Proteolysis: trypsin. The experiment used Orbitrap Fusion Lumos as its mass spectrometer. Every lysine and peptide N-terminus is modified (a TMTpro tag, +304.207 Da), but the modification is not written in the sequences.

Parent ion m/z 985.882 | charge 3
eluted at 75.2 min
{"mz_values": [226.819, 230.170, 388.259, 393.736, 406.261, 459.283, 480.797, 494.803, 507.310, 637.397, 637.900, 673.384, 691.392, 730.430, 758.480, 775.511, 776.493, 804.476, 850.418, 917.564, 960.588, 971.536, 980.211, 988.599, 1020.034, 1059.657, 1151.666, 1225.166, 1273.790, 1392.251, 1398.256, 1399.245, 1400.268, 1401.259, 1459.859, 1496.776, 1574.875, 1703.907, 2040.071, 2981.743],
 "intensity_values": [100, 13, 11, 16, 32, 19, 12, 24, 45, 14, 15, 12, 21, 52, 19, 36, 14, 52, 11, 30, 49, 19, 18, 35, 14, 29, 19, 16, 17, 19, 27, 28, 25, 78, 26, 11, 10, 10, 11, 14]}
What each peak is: 775.51: y4; 388.26: y4^2; 960.59: y6 +GQ; 480.80: y6^2; 1059.66: y7 +V; 1273.79: y9 +TL; 637.40: y9^2; 1459.86: y11 +GE; 730.43: y11^2; 1574.88: y12 +D; 1703.91: y13 +Q(+0.98); 1020.03: y16^2 +AYT; 1225.17: y20^2; 406.26: b1 +T; 507.31: b2 +T; 691.39: b4 +PS; 804.48: b5 +I; 917.56: b6 +I; 988.60: b7 +A; 1151.67: b8 +Y; 1496.78: b11 +TQ(+0.98)D; 758.48: y4-17; 673.38: b4-18; 980.21: prec-17^3; 637.90: y9^2 13C
Leading candidate: TTPSIIAYTQ(+0.98)DGETLVGQPAKR, probability 0.99
Modified residues: deamidation on Q10; Theoretical neutral mass: 2954.6210 Da; Order not shown by the fragments: P3-S4, G12-E13, T14-L15, G17-Q18, P19-R22